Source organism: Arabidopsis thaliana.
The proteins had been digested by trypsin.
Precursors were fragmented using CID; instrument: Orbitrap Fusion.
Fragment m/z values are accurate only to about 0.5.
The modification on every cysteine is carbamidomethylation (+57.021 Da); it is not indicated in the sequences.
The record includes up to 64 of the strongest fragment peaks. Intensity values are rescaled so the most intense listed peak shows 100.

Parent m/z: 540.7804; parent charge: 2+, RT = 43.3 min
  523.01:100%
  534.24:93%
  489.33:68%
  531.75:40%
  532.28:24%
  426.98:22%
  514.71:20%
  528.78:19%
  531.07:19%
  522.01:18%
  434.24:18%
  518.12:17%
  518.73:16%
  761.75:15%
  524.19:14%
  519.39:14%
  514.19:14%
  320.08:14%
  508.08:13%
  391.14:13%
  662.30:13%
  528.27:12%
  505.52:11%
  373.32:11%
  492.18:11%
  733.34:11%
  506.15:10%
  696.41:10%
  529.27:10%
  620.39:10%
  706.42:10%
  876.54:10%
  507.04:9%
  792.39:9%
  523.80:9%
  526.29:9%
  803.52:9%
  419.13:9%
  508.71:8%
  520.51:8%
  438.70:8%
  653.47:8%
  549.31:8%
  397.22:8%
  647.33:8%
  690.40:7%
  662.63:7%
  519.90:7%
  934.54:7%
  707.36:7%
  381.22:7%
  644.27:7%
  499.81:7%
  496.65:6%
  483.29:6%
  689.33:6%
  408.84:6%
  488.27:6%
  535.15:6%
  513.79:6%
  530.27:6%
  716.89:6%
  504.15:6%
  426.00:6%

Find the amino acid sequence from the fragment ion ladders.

Given a precursor m/z of 540.7804 and a charge of 2+, the neutral mass equals 1079.546 Da.

Reading from the C-terminal end, the y series starts at water plus a proton (19.018):
y? 434.24: +415.22 = an unassigned stretch
y? 549.31: +115.07 = D
y? 662.30: +112.99 = L/I
y? 876.54: +214.24 = a gap that fits D + V, or L/I + T (order open)
Difference between MH+ and the last y ion: 204.01 = a gap that fits F + G, or G + M(+15.99) (order open)

Reading the b ions from the N-terminus, with a proton (1.007) as the start:
b? 320.08: +319.07 = a gap that fits R + Y (order open)
b? 419.13: +99.05 = V
b? 647.33: +228.20 = a gap that fits D + L/I, or E + V, or M + P, or N + N (order open)
b? 803.52: +156.19 = R
b? 934.54: +131.02 = M
From the last b ion to the whole peptide (MH+ - H2O): 128.00 = K/Q

Given the precursor mass, the b ion at 320.08 and the y ion at 876.54 break bonds that are 115.06 apart: D

Result: [gap 204.01]DVLDRM(K/Q), incomplete where a mass is shown. Leu and Ile weigh the same, so both are written L.

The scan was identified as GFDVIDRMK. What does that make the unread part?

GF accounts for the 204.01 gap (calc. 204.090).
The whole peptide comes to 1079.543 Da, against 1079.546 measured.

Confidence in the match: 99%
Assignments:
320.08  b3
381.22  y6²⁺
419.13  b4
434.24  y3
438.70  y7²⁺
514.19  b5-H2O
531.75  precursor-H2O²⁺
549.31  y4
644.27  y5-H2O
647.33  b6
662.30  y5
803.52  b7
876.54  y7
934.54  b8